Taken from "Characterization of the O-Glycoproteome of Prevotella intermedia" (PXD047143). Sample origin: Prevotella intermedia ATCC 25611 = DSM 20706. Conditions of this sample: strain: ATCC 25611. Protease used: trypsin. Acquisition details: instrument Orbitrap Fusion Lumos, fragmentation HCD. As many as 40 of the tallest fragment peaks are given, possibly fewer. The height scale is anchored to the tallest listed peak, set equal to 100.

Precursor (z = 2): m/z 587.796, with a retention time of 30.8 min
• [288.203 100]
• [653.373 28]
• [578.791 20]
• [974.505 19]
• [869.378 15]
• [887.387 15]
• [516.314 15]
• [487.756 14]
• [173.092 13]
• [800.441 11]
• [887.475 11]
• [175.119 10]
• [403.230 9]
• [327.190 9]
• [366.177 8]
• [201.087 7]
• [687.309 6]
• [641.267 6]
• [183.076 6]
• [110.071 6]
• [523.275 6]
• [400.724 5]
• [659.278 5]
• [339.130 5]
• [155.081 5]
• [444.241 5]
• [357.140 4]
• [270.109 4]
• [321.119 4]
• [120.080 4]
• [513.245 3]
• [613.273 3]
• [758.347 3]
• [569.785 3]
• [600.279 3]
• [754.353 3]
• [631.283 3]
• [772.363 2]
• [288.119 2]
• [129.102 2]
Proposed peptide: EASSFHLDIR
Est. probability: 99%
Mods: none
Theoretical neutral mass: 1173.5778 Da
Intensity explained: 92%
Backbone bonds with an ion: 9 of 9
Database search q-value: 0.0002
Precursor neutral mass: 1173.577 Da
Matched peaks: 288.203 is y2, 653.373 is y5, 578.791 is precursor-H2O^2+, 974.505 is y8, 869.378 is b8-H2O, 887.387 is b8, 516.314 is y4, 487.756 is y8^2+, 173.092 is a2, 800.441 is y6, 887.475 is y7, 175.119 is y1, 403.230 is y3, 327.190 is y5^2+, 366.177 is internal-HLD, 201.087 is b2, 641.267 is b6-H2O, 183.076 is b2-H2O, 110.071 is H immonium, 523.275 is y9^2+, 400.724 is y6^2+, 659.278 is b6, 444.241 is y7^2+, 357.140 is b4-H2O, 270.109 is b3-H2O, 120.080 is F immonium, 513.245 is internal-FHLD, 754.353 is b7-H2O, 631.283 is a6, 772.363 is b7, 288.119 is b3